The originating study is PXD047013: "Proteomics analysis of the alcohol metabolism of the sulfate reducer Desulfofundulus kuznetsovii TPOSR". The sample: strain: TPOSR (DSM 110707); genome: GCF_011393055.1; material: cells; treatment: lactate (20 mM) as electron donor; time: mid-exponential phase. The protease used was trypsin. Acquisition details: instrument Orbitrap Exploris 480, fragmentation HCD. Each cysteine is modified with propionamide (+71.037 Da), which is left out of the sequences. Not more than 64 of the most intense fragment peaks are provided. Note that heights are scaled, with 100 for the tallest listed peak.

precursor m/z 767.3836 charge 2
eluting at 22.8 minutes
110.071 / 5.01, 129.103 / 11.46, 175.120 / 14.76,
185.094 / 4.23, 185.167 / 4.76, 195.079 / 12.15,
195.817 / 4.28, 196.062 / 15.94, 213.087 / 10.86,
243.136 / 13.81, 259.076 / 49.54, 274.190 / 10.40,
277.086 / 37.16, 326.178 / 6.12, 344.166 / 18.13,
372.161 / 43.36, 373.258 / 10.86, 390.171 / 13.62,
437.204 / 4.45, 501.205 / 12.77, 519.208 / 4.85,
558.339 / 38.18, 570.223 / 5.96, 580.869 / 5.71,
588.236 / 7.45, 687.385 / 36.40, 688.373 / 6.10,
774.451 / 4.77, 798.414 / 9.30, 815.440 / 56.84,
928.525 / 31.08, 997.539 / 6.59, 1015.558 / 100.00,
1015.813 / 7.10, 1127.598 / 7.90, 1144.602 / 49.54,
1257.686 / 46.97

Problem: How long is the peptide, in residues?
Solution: The peptide has 13 residues.

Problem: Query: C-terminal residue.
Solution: The residue is arginine (R).

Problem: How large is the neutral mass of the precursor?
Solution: 1532.753 Da, found by subtracting 1.00728 from the m/z and multiplying the difference by 2.

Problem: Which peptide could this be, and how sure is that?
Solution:
  EM[+15.9949]LESLQEGQVVR, 0.99

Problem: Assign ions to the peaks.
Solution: 1015.558 [y9+] | 815.440 [y7+] | 259.076 [b2-H2O+] | 1144.602 [y10+] | 1257.686 [y11+] | 372.161 [b3-H2O+] | 558.339 [y5+] | 277.086 [b2+] | 687.385 [y6+] | 928.525 [y8+] | 175.120 [y1+] | 243.136 [int(LE)] | 390.171 [b3+] | 501.205 [b4-H2O+] | 213.087 [b2-CH4SO+] | 373.258 [y3+] | 274.190 [y2+] | 798.414 [y7-NH3+] | 588.236 [b5-H2O+] | 997.539 [y9-H2O+]

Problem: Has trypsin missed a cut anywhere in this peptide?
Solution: Zero missed sites.

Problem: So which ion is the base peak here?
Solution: The m/z 1015.558 peak is y9+, meaning the last 9 residues (SLQEGQVVR), charge 1+.

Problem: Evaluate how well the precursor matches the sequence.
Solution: The mass error is +1.4 ppm, as the calculated m/z is 767.3825.

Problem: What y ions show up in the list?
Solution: y1, y2, y3, y5, y6, y7, y8, y9, y10 and y11.